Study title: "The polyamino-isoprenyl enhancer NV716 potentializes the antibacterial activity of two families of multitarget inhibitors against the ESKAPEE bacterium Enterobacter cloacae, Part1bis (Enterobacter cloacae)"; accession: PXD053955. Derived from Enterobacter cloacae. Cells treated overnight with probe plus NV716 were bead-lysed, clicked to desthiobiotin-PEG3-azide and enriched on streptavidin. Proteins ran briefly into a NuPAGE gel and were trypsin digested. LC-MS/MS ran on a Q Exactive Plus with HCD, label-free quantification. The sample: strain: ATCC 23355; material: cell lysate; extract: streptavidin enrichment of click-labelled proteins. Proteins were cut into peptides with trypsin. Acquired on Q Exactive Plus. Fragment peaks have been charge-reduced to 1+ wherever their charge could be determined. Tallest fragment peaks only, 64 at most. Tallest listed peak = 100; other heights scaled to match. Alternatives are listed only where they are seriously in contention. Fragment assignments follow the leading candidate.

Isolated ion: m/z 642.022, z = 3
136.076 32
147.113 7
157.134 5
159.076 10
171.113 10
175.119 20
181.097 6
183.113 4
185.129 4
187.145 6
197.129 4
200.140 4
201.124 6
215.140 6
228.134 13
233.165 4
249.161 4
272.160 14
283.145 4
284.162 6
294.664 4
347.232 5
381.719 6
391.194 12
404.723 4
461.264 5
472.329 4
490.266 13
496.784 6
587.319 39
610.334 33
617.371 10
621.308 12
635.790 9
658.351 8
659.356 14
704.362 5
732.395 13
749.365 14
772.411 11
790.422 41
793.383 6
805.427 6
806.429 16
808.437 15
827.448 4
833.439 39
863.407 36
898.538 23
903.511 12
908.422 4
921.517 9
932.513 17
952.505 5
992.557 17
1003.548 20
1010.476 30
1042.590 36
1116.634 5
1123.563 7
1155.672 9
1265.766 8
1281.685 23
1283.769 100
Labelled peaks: 147.11 -> y1, 347.23 -> y3, 617.37 -> y6, 732.40 -> y7, 833.44 -> y8, 932.51 -> y9, 1003.55 -> y10, 1116.63 -> y11, 610.33 -> b5, 808.44 -> b7, 404.72 -> b7++, 921.52 -> b8, 461.26 -> b8++, 992.56 -> b9, 496.78 -> b9++, 215.14 -> y4-NH3++, 272.16 -> y5-NH3++, 790.42 -> b7-H2O, 903.51 -> b8-H2O
Best hit: ERLPNPTLAVTDGNVTVK
P(correct): 0.99
Close rivals: none in contention
Mods: none | Theoretical neutral mass: 1923.0425 Da | Share of listed intensity explained: 31% | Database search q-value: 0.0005 | Measured neutral mass: 1923.044 Da